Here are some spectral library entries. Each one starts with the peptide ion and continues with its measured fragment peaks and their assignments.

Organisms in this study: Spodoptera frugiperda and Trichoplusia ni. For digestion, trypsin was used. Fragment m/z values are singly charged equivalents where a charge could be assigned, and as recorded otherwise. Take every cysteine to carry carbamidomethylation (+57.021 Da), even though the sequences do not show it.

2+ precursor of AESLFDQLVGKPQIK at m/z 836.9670
110.071 218
115.087 69
120.081 691 [imm(F)]
129.102 381 [y1-H2O]
130.086 171 [y1-NH3]
136.076 224
147.113 300 [y1]
155.081 72
159.092 83
173.092 179 [a2]
173.128 177 [internal SL-CO]
175.119 166
185.129 115
186.123 105 [internal GK]
199.071 96
199.107 68
201.087 436 [b2]
201.123 222 [internal SL]
204.134 146
226.118 438 [internal PQ]
229.117 74
234.146 78
242.150 66 [internal QL]
244.093 151 [internal DQ]
260.197 155 [y2]
267.149 234
270.108 455 [b3-H2O]
288.119 522 [b3]
295.144 71
300.119 84
312.154 94
314.170 77
319.161 81
332.111 77
339.202 202 [internal PQI]
340.148 65
355.198 137
357.175 206 [internal DQL]
373.210 68 [a4]
383.192 219 [b4-H2O]
391.161 115 [internal FDQ]
398.203 101
401.205 88 [b4]
416.213 415
433.172 153
485.308 1000 [y4]
504.209 99
524.319 73
613.405 75 [y5]
623.391 78
653.311 80
670.425 488 [y6]
769.493 402 [y7]
819.389 85
824.421 80
852.461 217
882.576 190 [y8]
951.530 81
993.616 181 [y9-NH3]
1010.635 116 [y9]
1125.664 333 [y10]
1176.639 331
1272.733 267 [y11]
1353.716 127
Match confidence: secure

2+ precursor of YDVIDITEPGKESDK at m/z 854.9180
110.071 77
115.087 75
120.081 185
129.102 219 [y1-H2O]
130.086 86 [y1-NH3]
136.076 332 [imm(Y)]
147.113 188 [y1]
159.112 78
175.119 153
183.055 469
185.165 129 [internal VI-CO]
198.124 72
201.123 87 [internal ID-CO]
202.082 211
205.064 74
212.103 98
213.159 68 [internal VI]
215.102 70 [internal DV]
218.149 90
226.118 289
229.117 117 [internal ID]
233.164 111
251.102 167 [a2]
261.160 171
271.103 179
279.097 823 [b2]
283.175 225 [internal PGK]
297.155 212
317.218 107
322.187 71
326.144 141
328.187 153 [internal DVI]
349.169 163 [y3]
376.188 83
378.165 535 [b3]
390.202 301
412.221 90 [internal EPGK]
425.213 126
443.211 77 [internal DVID]
478.215 93 [y4]
538.274 120
554.293 71
571.319 540
606.280 114 [b5]
614.277 192 [internal PGKESD]
684.402 118
742.373 129 [y7-H2O]
760.382 1000 [y7]
762.834 68
866.450 131
871.414 128 [y8-H2O]
889.423 114 [y8]
936.406 122
990.472 373 [y9]
1000.401 84
1051.428 95
1103.557 201 [y10]
1115.427 81
1164.514 70
1200.573 74 [y11-H2O]
1218.583 417 [y11]
1235.550 141
1299.552 88
1331.667 133 [y12]
Match confidence: secure

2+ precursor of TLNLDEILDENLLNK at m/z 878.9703
110.072 35
120.081 83
129.102 194 [y1-H2O]
130.087 75 [y1-NH3]
136.076 63
143.118 42
147.113 142 [y1]
169.134 37
175.119 47
183.113 82
187.144 1000 [a2]
197.129 46 [b2-H2O]
200.139 335 [internal LN-CO]
201.123 38 [internal LD-CO]
211.108 55
215.139 484 [b2]
226.118 63
228.134 416 [internal LN]
229.118 77 [internal LD]
244.093 43 [internal EN]
244.129 50 [y2-NH3]
245.077 128 [internal DE]
261.156 345 [y2]
301.187 43 [a3]
311.170 55 [b3-H2O]
326.134 37
328.123 43
329.182 408 [b3]
341.218 60 [internal LNL]
343.162 97 [internal NLD]
357.176 54 [internal ENL]
358.160 170 [internal LDE]
359.119 126 [internal DEN]
374.240 182 [y3]
425.239 38 [b4-NH3]
441.202 42
442.264 52 [b4]
444.207 45
453.234 47
455.180 52
471.247 54 [y8-NH3++]
472.203 300 [internal NLDE]
487.323 102 [y4]
494.262 38
522.256 63
540.266 126 [b5-NH3]
550.251 40
557.293 83 [b5]
568.260 92
585.286 199
601.367 112 [y5]
653.355 39
669.312 47 [b6-NH3]
681.344 36
686.333 47 [b6]
698.381 52
730.410 157 [y6]
845.438 211 [y7]
942.442 87
958.521 321 [y8]
1071.604 148 [y9]
1200.649 113 [y10]
1315.676 234 [y11]
1542.798 43 [y13]
Match confidence: secure

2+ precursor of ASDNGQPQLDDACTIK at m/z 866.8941
129.102 51 [y1-H2O]
130.086 39 [y1-NH3]
131.081 33 [a2]
141.066 34 [b2-H2O]
147.113 77 [y1]
159.076 63 [b2]
172.072 43 [internal NG]
175.119 38
186.087 34 [internal GQ]
203.066 38 [internal SD]
226.118 135 [internal QP]
230.077 62 [internal DN]
256.093 75 [b3-H2O]
260.196 38 [y2]
269.088 48
274.102 36 [b3]
277.155 31
283.103 62
287.098 89 [internal DNG]
300.130 62 [internal NGQ]
337.112 42
337.151 31
339.202 64 [internal PQL]
343.124 41
356.120 35
361.244 58 [y3]
371.119 53 [b4-NH3]
374.130 51 [internal SDNG]
388.146 60 [b4]
398.130 56
400.145 35
427.156 42 [b5-H2O]
428.139 93 [b5-NH3]
444.184 36
445.167 190 [b5]
454.229 120 [internal PQLD]
462.193 74
467.149 43
485.163 50
511.179 38
521.162 70
521.275 114 [y4]
523.252 31 [y9-H2O++]
538.189 59
539.175 48
555.213 37 [b6-H2O]
556.200 123 [b6-NH3]
569.256 88 [internal PQLDD]
573.221 31 [b6]
592.311 200 [y5]
640.294 34 [internal PQLDDA]
658.243 32
707.337 122 [y6]
800.322 34
822.364 150 [y7]
883.357 58
901.369 40
935.449 174 [y8]
996.439 32
1046.479 51 [y9-NH3]
1063.508 48 [y9]
1142.552 55 [y10-H2O]
1160.560 1000 [y10]
1731.884 94
Match confidence: secure

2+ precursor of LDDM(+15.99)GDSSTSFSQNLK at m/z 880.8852
120.081 68 [imm(F)]
129.102 198 [y1-H2O]
130.087 175 [y1-NH3]
136.076 1000
147.113 312 [y1]
171.076 76
175.119 267
182.045 197
186.124 108
199.071 111
201.124 108 [a2]
205.064 102
207.113 134
214.118 84
216.098 111
229.118 139 [b2]
233.092 148
235.108 176
251.103 202
260.197 140 [y2]
263.070 245
278.114 272
279.097 368
303.214 68
304.129 161 [internal SFS-H2O]
320.091 175 [internal DM(+15.99)G]
322.140 108 [internal SFS]
330.141 90 [internal SQN]
344.145 517 [b3]
357.214 107 [y3-NH3]
371.120 95
374.240 297 [y3]
378.096 117 [internal DDM(+15.99)]
393.139 98
435.118 166 [internal DDM(+15.99)G]
442.160 98
485.272 102 [y4-NH3]
492.210 79
502.299 114 [y4]
556.204 108
589.331 440 [y5]
599.230 91 [b6-CH4SO]
603.358 130
652.243 78
716.441 310
736.398 212 [y6]
823.432 309 [y7]
888.489 237
924.481 259 [y8]
943.364 223
989.537 404
1011.513 265 [y9]
1087.547 83
1098.544 216 [y10]
1099.456 159
1104.565 669
1199.497 184
1203.634 193
1213.573 115 [y11]
1252.573 74 [y12-H2O]
1270.591 324 [y12]
1317.672 102
1342.542 90
1758.828 133
Match confidence: secure